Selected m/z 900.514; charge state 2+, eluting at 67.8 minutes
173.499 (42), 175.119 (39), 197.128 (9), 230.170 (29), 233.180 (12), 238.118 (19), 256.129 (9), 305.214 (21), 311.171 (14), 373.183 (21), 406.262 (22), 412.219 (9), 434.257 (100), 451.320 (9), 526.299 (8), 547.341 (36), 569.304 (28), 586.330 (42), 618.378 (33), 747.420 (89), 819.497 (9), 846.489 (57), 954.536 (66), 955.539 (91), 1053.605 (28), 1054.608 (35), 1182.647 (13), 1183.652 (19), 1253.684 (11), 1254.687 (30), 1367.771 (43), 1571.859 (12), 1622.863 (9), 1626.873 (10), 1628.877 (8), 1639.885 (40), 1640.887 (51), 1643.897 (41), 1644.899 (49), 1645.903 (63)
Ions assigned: 434.26: b1+ | 747.42: b4+ | 954.54: y9+ | 846.49: b5+ | 586.33: y5+ | 175.12: y1+ | 547.34: b2+ | 1054.61: y10+ 13C | 618.38: b3+ | 569.30: y5-NH3+ | 1053.61: y10+ | 406.26: a1+ | 373.18: y3-NH3+ | 305.21: cleaved tag | 1183.65: y11+ 13C | 238.12: internal-PAS-H2O | 311.17: internal-PVN | 1182.65: y11+ | 1253.68: y12+ | 256.13: internal-PAS | 412.22: internal-PVNT | 197.13: internal-VP
Proposed peptide: (tmtpro)-ELAEVPASIPVNTR
Confidence in the match: 0.99
Modified residues: a TMTpro tag on the N-terminus; Formula: C73[13C]7H135N19[15N]2O25; Theoretical neutral mass: 1799.0114 Da; Matched intensity: 56%

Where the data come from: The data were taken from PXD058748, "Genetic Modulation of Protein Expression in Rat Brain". Sample source (organism): Rattus norvegicus. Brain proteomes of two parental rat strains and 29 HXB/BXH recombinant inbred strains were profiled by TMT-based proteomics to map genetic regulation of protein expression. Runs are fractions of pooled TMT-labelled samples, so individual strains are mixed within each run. Experimental condition: material: whole brain. The peptides come from proteins digested with trypsin. For these measurements the instrument was Orbitrap Fusion and fragmentation was done by HCD.